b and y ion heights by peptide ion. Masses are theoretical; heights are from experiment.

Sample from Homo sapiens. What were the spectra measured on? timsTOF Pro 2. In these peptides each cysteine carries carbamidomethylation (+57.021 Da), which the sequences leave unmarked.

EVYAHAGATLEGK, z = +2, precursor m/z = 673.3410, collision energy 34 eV
m/z: 900.421; i: 1.000; assignment: b9
m/z: 746.404; i: 0.982; assignment: y8
m/z: 675.367; i: 0.891; assignment: y7
m/z: 883.463; i: 0.746; assignment: y9
m/z: 954.500; i: 0.527; assignment: y10
m/z: 463.219; i: 0.509; assignment: b4
m/z: 728.336; i: 0.491; assignment: b7
m/z: 671.315; i: 0.455; assignment: b6
m/z: 600.278; i: 0.418; assignment: b5
m/z: 1117.564; i: 0.236; assignment: y11
m/z: 1142.548; i: 0.236; assignment: b11
m/z: 799.373; i: 0.182; assignment: b8

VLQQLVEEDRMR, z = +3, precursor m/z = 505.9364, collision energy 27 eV
m/z: 652.325; i: 1.000; assignment: y10^2
m/z: 708.867; i: 0.850; assignment: y11^2
m/z: 588.296; i: 0.634; assignment: y9^2
m/z: 524.266; i: 0.343; assignment: y8^2
m/z: 467.724; i: 0.274; assignment: y7^2
m/z: 213.160; i: 0.232; assignment: b2
m/z: 353.669; i: 0.212; assignment: y5^2
m/z: 577.287; i: 0.206; assignment: y4
m/z: 341.218; i: 0.196; assignment: b3
m/z: 418.190; i: 0.193; assignment: y6^2
m/z: 469.277; i: 0.193; assignment: b4
m/z: 582.361; i: 0.180; assignment: b5
m/z: 835.373; i: 0.167; assignment: y6
m/z: 706.330; i: 0.160; assignment: y5
m/z: 462.261; i: 0.131; assignment: y3

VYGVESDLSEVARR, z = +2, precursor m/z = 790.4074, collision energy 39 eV
m/z: 1161.586; i: 1.000; assignment: y10
m/z: 830.484; i: 0.979; assignment: y7
m/z: 750.330; i: 0.896; assignment: b7
m/z: 1317.676; i: 0.458; assignment: y12
m/z: 1032.543; i: 0.292; assignment: y9
m/z: 501.326; i: 0.208; assignment: y4
m/z: 717.400; i: 0.208; assignment: y6
m/z: 945.511; i: 0.208; assignment: y8

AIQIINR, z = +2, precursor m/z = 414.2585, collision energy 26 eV
m/z: 643.389; i: 1.000; assignment: y5
m/z: 313.187; i: 0.623; assignment: b3
m/z: 515.330; i: 0.465; assignment: y4
m/z: 402.246; i: 0.385; assignment: y3
m/z: 289.162; i: 0.245; assignment: y2
m/z: 756.473; i: 0.179; assignment: y6
m/z: 653.398; i: 0.135; assignment: b6